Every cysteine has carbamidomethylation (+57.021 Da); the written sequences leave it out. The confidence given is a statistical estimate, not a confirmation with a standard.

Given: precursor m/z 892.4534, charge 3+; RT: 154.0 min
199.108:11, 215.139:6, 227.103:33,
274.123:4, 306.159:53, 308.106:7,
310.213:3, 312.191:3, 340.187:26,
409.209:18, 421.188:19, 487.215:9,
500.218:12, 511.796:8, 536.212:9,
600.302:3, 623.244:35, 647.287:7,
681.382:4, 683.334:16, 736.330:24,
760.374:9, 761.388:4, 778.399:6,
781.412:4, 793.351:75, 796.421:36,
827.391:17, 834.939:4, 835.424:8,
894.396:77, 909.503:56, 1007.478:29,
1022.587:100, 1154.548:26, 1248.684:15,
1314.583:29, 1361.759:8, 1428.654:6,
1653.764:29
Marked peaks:
  306.159 y_2
  421.188 y_3
  536.212 y_4
  623.244 y_5
  736.330 y_6
  793.351 y_7
  894.396 y_8
  1007.478 y_9
  1154.548 y_10
  1314.583 y_11
  1653.764 y_14
  827.391 y_14 2+
  487.215 b_5
  683.334 b_7
  796.421 b_8
  909.503 b_9
  1022.587 b_10
  511.796 b_10 2+
  1248.684 b_12
  1361.759 b_13
  681.382 b_13 2+
  834.939 b_15 2+
  778.399 b_8-H2O
  199.108 int(PE-CO)
  215.139 int(LT)
  227.103 int(PE)
  274.123 int(LC)
  308.106 int(CF)
  310.213 int(PVL)
  340.187 int(LPE)
  500.218 int(PELC)
  647.287 int(PELCF)
  760.374 int(PELCFL)
Proposed sequence: KGADDPVLLLPELCFLTGLSDDMR 0.99
PTMs: only the fixed ones | Formula: C117H191N29O38S2 | Monoisotopic mass: 2674.3346 Da | Cleavages seen: 16 of 23 | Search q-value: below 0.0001 | Residues whose order the peaks leave open: K1-D5, P6-V7, P11-E12, M23-R24

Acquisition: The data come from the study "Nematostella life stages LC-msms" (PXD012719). Species sampled: Nematostella vectensis. The proteins had been digested by trypsin. The measurements used Q Exactive as the mass spectrometer and HCD for fragmentation.